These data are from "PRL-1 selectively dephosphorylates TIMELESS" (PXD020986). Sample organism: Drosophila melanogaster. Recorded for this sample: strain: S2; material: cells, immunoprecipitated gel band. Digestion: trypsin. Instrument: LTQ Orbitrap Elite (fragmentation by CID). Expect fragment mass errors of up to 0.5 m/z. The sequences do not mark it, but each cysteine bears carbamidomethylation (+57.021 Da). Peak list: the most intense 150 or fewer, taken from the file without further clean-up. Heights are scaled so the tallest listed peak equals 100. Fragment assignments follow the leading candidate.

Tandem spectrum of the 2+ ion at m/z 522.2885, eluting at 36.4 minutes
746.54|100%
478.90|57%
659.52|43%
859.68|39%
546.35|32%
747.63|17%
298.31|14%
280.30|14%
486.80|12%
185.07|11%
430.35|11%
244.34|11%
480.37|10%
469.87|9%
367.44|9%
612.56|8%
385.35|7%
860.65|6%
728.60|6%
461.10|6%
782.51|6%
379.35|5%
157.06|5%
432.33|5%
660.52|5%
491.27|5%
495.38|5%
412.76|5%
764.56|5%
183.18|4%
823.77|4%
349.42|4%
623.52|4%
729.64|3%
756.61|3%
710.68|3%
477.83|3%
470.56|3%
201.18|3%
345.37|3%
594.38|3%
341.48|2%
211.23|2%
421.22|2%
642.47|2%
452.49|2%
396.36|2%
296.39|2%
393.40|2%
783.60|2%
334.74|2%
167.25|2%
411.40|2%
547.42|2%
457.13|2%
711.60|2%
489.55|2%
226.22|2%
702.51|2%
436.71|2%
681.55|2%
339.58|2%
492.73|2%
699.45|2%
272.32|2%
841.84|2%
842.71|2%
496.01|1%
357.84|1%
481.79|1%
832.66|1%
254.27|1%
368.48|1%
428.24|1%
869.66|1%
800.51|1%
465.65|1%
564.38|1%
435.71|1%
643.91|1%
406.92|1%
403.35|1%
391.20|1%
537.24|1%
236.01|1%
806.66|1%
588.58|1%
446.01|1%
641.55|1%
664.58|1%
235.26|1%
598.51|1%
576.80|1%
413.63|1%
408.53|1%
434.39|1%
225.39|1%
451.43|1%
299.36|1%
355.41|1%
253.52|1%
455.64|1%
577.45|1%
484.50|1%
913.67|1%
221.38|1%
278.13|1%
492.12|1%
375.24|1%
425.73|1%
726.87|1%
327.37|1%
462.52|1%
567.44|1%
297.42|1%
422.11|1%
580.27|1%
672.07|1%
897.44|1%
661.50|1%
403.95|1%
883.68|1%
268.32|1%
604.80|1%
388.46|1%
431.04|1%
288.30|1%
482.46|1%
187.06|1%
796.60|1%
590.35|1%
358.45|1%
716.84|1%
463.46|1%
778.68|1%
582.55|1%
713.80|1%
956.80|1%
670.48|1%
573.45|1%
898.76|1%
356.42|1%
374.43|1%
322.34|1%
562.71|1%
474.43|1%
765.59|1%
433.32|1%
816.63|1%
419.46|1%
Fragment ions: 167.25 (b2-H2O), 185.07 (b2), 244.34 (y2), 280.30 (b3-H2O), 298.31 (b3), 345.37 (y3), 367.44 (b4-H2O), 368.48 (b4-H2O isotope), 385.35 (b4), 430.35 (y8++), 432.33 (y4), 433.32 (y4 isotope), 469.87 (y9-H2O++), 478.90 (y9++), 480.37 (b5-H2O), 546.35 (y5), 547.42 (y5 isotope), 594.38 (b6-H2O), 612.56 (b6), 642.47 (y6-NH3), 659.52 (y6), 660.52 (y6 isotope), 728.60 (y7-H2O), 729.64 (y7-H2O isotope), 746.54 (y7), 747.63 (y7 isotope), 782.51 (b8-H2O), 859.68 (y8), 860.65 (y8 isotope)
Best match: SPLSINSTPK, probability 99%
Intensity explained: 69% | Bonds covered: 8 of 9 | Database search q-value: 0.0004 | Source protein: Protein Gawky (gw, Q8SY33) | Order taken from the database: P9-K10